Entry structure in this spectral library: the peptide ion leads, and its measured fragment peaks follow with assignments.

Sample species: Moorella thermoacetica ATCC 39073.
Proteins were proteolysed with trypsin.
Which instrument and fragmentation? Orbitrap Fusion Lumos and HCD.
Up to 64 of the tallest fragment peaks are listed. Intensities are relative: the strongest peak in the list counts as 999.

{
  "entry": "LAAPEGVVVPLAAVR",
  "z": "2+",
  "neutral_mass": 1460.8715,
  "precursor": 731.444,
  "ms2": [[129.103,86],[136.076,512],[143.118,69],[147.113,78],[157.134,94,"a2"],[169.098,58,"int. AP"],[169.134,434],[175.119,121,"y1"],[178.249,169],[185.129,258,"b2"],[187.071,67,"int. EG"],[199.108,145,"int. PE-CO"],[204.135,224],[217.137,412],[227.103,250,"int. PE"],[241.082,52],[244.165,59],[245.132,183],[249.160,110],[256.166,77,"b3"],[258.109,66],[259.092,82],[261.090,103],[277.156,58],[284.126,231,"int. PEG"],[300.155,55],[301.153,53],[317.218,111],[330.131,65],[334.176,169],[355.198,208],[374.176,65],[383.193,343,"int. PEGV"],[388.257,141],[390.134,62],[482.265,159,"b5"],[488.291,196],[516.315,76],[571.289,60],[581.333,88,"int. PEGVVV"],[587.350,124],[603.866,222,"y12++"],[626.399,799,"y6"],[639.381,64,"y13++"],[700.441,77],[725.469,490,"y7"],[786.420,323],[824.537,999,"y8"],[886.498,137],[887.488,396],[888.507,114],[923.606,170,"y9"],[957.534,91],[958.541,151],[980.628,691,"y10"],[998.500,75],[1016.507,190],[1087.588,92],[1109.675,286,"y11"],[1129.597,94],[1206.722,397,"y12"],[1215.627,55],[1216.627,163],[1277.756,56,"y13"]]
}
Chance of being right: 99%

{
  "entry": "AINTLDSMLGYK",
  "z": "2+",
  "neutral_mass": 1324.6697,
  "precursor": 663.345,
  "ms2": [[110.072,321],[120.081,159],[127.087,123],[129.103,191,"y1-H2O"],[130.086,113,"y1-NH3"],[136.076,340,"immonium Y"],[147.113,179,"y1"],[155.082,221],[157.134,999,"a2"],[169.134,99],[175.119,358],[178.246,381],[185.129,239,"b2"],[188.104,100],[197.128,131],[198.088,100],[199.180,144],[201.124,165],[209.140,248],[216.098,171],[229.117,167],[237.135,433],[246.157,103],[270.108,141],[299.171,139,"b3"],[317.193,165],[327.129,159],[336.202,137],[367.198,260,"y3"],[382.211,111,"b4-H2O"],[388.230,360],[410.169,119],[419.242,223],[420.752,90],[437.248,163],[447.233,115],[451.267,107],[480.285,218,"y4"],[501.313,325],[522.344,142],[532.327,483],[539.769,91],[550.335,514],[560.318,98],[562.281,93,"y10-H2O++"],[564.353,191],[614.403,297],[635.427,124],[653.844,174],[698.353,311,"y6"],[743.430,150],[813.382,767,"y7"],[840.495,566],[883.394,227],[897.518,644],[926.465,479,"y8"],[998.589,195],[1027.513,312,"y9"],[1055.589,266],[1123.554,161,"y10-H2O"],[1124.528,147,"y10-NH3"],[1141.557,517,"y10"],[1170.616,280],[1227.636,382]]
}
Chance of being right: 99%